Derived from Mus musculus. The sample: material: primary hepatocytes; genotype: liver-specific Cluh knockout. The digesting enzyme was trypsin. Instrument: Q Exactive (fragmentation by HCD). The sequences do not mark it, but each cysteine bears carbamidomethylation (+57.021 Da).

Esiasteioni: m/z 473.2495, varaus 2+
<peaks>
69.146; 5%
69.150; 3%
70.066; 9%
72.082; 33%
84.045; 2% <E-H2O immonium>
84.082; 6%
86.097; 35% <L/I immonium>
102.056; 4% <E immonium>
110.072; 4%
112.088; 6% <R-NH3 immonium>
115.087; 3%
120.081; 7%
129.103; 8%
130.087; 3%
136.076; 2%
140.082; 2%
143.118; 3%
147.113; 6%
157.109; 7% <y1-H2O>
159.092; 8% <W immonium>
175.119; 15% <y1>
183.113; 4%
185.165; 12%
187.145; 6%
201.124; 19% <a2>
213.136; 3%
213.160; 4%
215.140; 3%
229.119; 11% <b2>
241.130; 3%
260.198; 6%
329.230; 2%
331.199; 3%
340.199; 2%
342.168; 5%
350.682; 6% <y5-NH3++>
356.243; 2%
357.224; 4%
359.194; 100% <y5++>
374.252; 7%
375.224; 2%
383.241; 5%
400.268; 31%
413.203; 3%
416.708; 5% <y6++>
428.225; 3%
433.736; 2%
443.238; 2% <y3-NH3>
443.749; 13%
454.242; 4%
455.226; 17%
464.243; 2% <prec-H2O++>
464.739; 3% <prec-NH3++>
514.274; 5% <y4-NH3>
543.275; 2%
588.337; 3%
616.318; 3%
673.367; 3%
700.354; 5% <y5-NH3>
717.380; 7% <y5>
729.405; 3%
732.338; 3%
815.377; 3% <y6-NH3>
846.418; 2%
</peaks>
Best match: LDWARER
Estimated confidence: moderate
Observed mass: 944.484 Da